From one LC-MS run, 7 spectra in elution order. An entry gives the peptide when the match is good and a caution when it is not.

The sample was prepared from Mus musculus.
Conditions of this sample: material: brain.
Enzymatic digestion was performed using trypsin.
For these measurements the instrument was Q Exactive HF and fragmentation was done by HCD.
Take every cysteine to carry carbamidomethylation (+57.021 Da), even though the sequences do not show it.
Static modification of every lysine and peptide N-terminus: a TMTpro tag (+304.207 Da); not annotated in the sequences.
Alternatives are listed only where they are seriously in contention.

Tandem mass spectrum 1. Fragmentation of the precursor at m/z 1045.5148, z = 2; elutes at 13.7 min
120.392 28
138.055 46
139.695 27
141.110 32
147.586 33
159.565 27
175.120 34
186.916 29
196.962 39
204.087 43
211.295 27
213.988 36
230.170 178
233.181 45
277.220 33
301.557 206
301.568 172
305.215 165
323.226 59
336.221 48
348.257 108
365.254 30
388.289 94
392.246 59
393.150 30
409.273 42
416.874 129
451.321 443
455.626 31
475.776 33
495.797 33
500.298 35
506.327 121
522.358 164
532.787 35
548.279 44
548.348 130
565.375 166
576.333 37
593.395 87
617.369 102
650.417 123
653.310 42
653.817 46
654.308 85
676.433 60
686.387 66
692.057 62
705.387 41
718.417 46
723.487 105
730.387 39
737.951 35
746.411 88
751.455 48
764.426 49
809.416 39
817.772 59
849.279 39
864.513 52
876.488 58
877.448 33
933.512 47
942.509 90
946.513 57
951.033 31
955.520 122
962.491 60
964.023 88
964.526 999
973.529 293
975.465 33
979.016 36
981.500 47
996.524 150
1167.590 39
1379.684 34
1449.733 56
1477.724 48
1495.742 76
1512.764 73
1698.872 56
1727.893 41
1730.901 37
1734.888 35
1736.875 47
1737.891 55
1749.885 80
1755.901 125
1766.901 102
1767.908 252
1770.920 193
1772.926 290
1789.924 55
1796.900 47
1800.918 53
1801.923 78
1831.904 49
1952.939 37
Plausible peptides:
1. SRSES(ph)ETSTM(ox)AAK picked at isotope +1 (prob. 35%)
2. SRSESETS(ph)TM(ox)AAK picked at isotope +1 (prob. 20%)
3. SRSESET(ph)STM(ox)AAK picked at isotope +1 (prob. 15%)
4. SRS(ph)ESETSTM(ox)AAK picked at isotope +1 (prob. 10%)
These differ only in where the modification sits.
Labelled peaks, taking the likeliest candidate: whole tag (305.215), b1 (392.246), y1 (451.321), y2 (522.358), b2 (548.348), y3 (593.395), b3-H2O (617.369), y4-CH4SO (676.433), b4-H2O (746.411), b4 (764.426), y6-CH4SO (864.513), b6-H3PO4 (962.491)

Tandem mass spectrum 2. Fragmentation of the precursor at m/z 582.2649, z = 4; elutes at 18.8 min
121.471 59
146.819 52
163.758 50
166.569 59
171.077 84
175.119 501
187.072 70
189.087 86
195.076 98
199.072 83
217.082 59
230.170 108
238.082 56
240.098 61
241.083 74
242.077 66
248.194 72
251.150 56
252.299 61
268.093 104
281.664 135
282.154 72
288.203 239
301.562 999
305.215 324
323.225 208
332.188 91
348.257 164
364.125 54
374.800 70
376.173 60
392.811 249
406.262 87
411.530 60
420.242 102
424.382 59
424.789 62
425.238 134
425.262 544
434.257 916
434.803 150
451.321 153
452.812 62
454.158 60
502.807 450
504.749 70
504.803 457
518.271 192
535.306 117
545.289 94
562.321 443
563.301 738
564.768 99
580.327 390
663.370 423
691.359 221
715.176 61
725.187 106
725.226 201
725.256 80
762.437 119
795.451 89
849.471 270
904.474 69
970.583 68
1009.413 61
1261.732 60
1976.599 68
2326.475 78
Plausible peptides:
1. EEQTDTS(ph)DGESVTHHIR picked at isotope +1 (prob. 40%)
2. EEQT(ph)DTSDGESVTHHIR picked at isotope +1 (prob. 30%)
3. EEQTDT(ph)SDGESVTHHIR picked at isotope +1 (prob. 25%)
These differ only in where the modification sits.
Labelled peaks, taking the likeliest candidate: y1 (175.119), int(GE) (187.072), int(TD-CO) (189.087), int(TD-H2O) (199.072), int(TD) (217.082), int(HI) (251.150), y4^2+ (281.664), y2 (288.203), whole tag (305.215), y5^2+ (332.188), int(THH) (376.173), a1 (406.262), y7^2+ (425.238), y3 (425.262), b1 (434.257), y9^2+ (518.271), a2 (535.306), b2-H2O (545.289), y4 (562.321), b2 (563.301), y5 (663.370), b3 (691.359), y6 (762.437), y7 (849.471)

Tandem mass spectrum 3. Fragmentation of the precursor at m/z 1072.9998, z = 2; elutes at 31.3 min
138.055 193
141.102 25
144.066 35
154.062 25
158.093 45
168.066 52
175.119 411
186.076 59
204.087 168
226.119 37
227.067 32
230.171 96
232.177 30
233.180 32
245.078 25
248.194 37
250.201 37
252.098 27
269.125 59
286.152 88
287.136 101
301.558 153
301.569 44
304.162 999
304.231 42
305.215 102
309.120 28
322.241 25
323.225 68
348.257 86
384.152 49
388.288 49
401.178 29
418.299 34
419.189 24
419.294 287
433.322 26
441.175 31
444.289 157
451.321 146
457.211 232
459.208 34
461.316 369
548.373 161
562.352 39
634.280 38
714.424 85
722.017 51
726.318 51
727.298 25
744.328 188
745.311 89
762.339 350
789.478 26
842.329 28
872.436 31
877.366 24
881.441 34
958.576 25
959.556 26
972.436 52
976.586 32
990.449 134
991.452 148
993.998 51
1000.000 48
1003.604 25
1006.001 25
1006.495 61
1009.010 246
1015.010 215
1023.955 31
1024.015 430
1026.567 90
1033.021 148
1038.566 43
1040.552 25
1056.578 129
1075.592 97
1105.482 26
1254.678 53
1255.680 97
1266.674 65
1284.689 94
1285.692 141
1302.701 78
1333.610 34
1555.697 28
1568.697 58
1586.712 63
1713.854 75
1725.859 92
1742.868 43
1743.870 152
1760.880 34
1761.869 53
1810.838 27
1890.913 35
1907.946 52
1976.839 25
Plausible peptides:
1. RPSS(ph)LNDLDQSQDER picked at isotope +1 (prob. 55%)
2. RPS(ph)SLNDLDQSQDER picked at isotope +1 (prob. 45%)
These differ only in where the modification sits.
Labelled peaks, taking the likeliest candidate: y1-NH3 (158.093), y1 (175.119), y2-H2O (286.152), y2-NH3 (287.136), y2 (304.162), whole tag (305.215), y3-H2O (401.178), y3 (419.189), a1 (433.322), b1 (461.316), y5 (634.280), b4-H3PO4 (714.424), y6-H2O (744.328), y6-NH3 (745.311), y6 (762.339), y7 (877.366), y8-H2O (972.436), y8 (990.449), y8 M+1 (991.452), b7-H3PO4 (1056.578), y9 (1105.482), b9-H3PO4 (1284.689), b9-H3PO4 M+1 (1285.692), b13-H3PO4 (1742.868), b13-H3PO4 M+1 (1743.870)

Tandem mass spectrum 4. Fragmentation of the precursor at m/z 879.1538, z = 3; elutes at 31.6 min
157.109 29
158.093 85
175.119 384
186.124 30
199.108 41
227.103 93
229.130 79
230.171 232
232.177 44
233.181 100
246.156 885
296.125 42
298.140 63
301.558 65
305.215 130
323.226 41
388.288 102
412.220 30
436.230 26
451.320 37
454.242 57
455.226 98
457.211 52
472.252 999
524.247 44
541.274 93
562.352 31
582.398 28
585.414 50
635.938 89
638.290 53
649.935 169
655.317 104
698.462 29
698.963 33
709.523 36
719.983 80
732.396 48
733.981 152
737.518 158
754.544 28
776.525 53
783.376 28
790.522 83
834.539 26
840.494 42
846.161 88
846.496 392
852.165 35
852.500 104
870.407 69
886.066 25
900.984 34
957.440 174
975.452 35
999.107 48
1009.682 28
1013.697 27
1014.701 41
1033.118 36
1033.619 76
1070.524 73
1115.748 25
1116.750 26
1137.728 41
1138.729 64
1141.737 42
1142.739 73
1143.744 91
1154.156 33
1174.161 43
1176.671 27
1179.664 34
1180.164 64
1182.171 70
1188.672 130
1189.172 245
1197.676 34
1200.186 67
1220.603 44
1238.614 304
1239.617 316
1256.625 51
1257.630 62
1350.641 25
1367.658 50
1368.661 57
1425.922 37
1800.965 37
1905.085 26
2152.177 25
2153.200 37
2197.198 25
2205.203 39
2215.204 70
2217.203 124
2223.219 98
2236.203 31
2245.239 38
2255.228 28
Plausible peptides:
1. KKEPAISSQNS(ph)PEAR picked at isotope +1 (prob. 99%)
Labelled peaks: y1-H2O (157.109), y1-NH3 (158.093), y1 (175.119), int(EP-CO) (199.108), int(EP) (227.103), y2-NH3 (229.130), y2 (246.156), int(EPA) (298.140), whole tag (305.215), y4-H2O (454.242), y4-NH3 (455.226), y4 (472.252), y5-H3PO4 (541.274), int(KE) (562.352), b2^2+ (585.414), b3^2+ (649.935), y6-H3PO4 (655.317), b4^2+ (698.462), b4^2+ M+1 (698.963), a1 (709.523), b5^2+ (733.981), b1 (737.518), y7-H3PO4 (783.376), b6^2+ (790.522), p-H3PO4^3+ (846.161), p-H3PO4^3+ M+1 (846.496), y8-H3PO4 (870.407), y9-H3PO4 (957.440), b11-H3PO4^2+ (1033.118), b11-H3PO4^2+ M+1 (1033.619), y10-H3PO4 (1070.524), y12-H3PO4 (1238.614), y12-H3PO4 M+1 (1239.617), y13-H3PO4 (1367.658), y13-H3PO4 M+1 (1368.661)

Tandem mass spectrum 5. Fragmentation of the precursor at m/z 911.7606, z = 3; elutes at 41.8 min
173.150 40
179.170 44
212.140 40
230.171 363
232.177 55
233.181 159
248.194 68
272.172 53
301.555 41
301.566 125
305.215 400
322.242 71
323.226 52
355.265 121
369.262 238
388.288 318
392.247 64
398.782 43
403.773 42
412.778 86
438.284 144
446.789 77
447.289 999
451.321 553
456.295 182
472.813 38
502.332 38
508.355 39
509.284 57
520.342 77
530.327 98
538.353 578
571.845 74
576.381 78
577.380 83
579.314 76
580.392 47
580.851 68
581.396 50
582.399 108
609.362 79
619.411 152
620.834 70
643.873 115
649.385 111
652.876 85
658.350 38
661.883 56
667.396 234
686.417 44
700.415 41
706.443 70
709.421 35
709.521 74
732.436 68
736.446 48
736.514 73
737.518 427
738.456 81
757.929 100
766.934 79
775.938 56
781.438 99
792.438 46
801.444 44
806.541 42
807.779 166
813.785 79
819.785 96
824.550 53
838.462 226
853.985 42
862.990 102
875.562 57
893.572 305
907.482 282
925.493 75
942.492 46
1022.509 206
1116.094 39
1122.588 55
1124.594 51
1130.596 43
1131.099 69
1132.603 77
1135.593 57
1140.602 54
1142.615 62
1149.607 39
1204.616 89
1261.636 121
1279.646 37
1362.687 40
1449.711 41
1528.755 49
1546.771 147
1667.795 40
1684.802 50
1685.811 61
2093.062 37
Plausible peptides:
1. KSS(ph)PS(ph)TGSLDS(ph)GNESK (prob. 85%)
2. KSS(ph)PST(ph)GSLDS(ph)GNESK (prob. 5%)
These differ only in where the modification sits.
Labelled peaks, taking the likeliest candidate: whole tag (305.215), b1^2+ (369.262), b2-H2O^2+ (403.773), b2^2+ (412.778), b3-H3PO4^2+ (447.289), y1 (451.321), y2-H2O (520.342), y2 (538.353), b5-H3PO4^2+ (579.314), y3-H2O (649.385), b7-H3PO4^2+ (658.350), y3 (667.396), a1 (709.521), b1 (737.518), y4 (781.438), b2-H2O (806.541), b2 (824.550), y5 (838.462), b3-H3PO4 (893.572), y6-H3PO4 (907.482), y7-H3PO4 (1022.509), y8-H3PO4 (1135.593), y10-H3PO4 (1279.646)

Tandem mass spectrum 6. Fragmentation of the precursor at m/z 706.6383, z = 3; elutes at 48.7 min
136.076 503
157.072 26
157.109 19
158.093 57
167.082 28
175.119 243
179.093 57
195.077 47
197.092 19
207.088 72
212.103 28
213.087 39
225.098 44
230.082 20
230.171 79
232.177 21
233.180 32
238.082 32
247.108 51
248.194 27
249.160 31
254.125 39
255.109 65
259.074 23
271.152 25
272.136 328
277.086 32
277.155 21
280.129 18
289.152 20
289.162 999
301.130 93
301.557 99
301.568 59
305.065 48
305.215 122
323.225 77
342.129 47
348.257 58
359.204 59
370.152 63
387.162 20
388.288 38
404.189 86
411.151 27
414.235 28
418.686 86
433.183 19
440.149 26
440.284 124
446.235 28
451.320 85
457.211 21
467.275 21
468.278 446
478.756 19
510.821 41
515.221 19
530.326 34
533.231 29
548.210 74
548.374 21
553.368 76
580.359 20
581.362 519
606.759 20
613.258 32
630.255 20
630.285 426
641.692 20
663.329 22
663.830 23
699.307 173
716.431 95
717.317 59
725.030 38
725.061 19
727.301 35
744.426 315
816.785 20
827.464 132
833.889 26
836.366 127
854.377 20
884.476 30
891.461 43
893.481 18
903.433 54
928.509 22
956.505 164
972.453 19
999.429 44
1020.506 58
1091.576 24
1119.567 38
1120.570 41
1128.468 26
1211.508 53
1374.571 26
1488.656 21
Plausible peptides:
1. YLYM(ox)EYHS(ph)PEDNR picked at isotope +1 (prob. 99%)
Labelled peaks: imm Y (136.076), y1-H2O (157.109), y1-NH3 (158.093), y1 (175.119), int(LY-CO) (249.160), int(M(ox)E-H2O) (259.074), y2-H2O (271.152), y2-NH3 (272.136), int(M(ox)E) (277.086), int(LY) (277.155), y2 (289.162), int(YH) (301.130), int(HS(ph)) (305.065), whole tag (305.215), int(PED) (342.129), y3-NH3 (387.162), y3 (404.189), y7-H3PO4^2+ (418.686), int(YM(ox)E) (440.149), a1 (440.284), b1 (468.278), y4-H2O (515.221), y4 (533.231), a2 (553.368), b2 (581.362), y5-NH3 (613.258), y5 (630.285), y6-H3PO4 (699.307), a3 (716.431), b3 (744.426), b4-CH4SO (827.464), y7-H3PO4 (836.366), b4 (891.461), b5-CH4SO (956.505), y8-H3PO4 (999.429), b5 (1020.506), b6-CH4SO (1119.567), b6-CH4SO M+1 (1120.570), y9-H3PO4 (1128.468)

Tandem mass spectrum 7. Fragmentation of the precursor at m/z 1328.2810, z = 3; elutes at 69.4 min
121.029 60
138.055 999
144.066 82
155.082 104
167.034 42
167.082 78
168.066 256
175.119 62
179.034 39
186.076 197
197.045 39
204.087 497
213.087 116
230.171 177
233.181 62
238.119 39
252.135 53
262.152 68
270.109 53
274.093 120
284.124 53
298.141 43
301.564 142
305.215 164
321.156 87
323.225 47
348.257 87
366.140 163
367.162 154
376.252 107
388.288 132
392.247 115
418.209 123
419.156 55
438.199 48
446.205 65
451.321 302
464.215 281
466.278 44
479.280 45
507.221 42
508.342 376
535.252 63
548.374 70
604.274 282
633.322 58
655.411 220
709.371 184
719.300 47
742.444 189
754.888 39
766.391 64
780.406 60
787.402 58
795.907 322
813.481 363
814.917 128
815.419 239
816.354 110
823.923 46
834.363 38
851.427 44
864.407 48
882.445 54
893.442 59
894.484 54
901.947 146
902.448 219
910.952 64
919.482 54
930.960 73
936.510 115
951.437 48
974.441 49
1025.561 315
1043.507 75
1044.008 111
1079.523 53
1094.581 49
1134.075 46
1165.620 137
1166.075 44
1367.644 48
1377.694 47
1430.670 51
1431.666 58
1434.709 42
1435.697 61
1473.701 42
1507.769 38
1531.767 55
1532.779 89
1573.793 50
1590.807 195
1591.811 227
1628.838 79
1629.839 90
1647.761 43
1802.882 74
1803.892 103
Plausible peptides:
1. SSTEARPGTSTAGT(ph)PDGPEAPPGPDAS(ph)PDASFGK picked at isotope +2 (prob. 95%)
Labelled peaks: int(PPG) (252.135), int(PDG) (270.109), int(GPE) (284.124), int(PEA) (298.141), whole tag (305.215), int(PDGP) (367.162), b1 (392.247), int(PGPDA) (438.199), y1 (451.321), int(PPGPD) (464.215), b2 (479.280), y2 (508.342), int(PPGPDA) (535.252), y3 (655.411), b4 (709.371), y4 (742.444), y13-H3PO4^2+ (766.391), b5 (780.406), b14-H3PO4^2+ (795.907), y5 (813.481), y14-H3PO4^2+ (814.917), y14-H3PO4^2+ M+1 (815.419), b16-H3PO4^2+ (901.947), b16-H3PO4^2+ M+1 (902.448), b6-NH3 (919.482), b6 (936.510), y7 (1025.561), b19-H3PO4^2+ (1043.507), b19-H3PO4^2+ M+1 (1044.008), y8-H3PO4 (1094.581), y9-H3PO4 (1165.620), y11-H3PO4 (1377.694), y12-H3PO4 (1434.709), b13 (1507.769), y13-H3PO4 (1531.767), y13-H3PO4 M+1 (1532.779), b14-H3PO4 (1590.807), b14-H3PO4 M+1 (1591.811), y14-H3PO4 (1628.838), y14-H3PO4 M+1 (1629.839), b16-H3PO4 (1802.882), b16-H3PO4 M+1 (1803.892)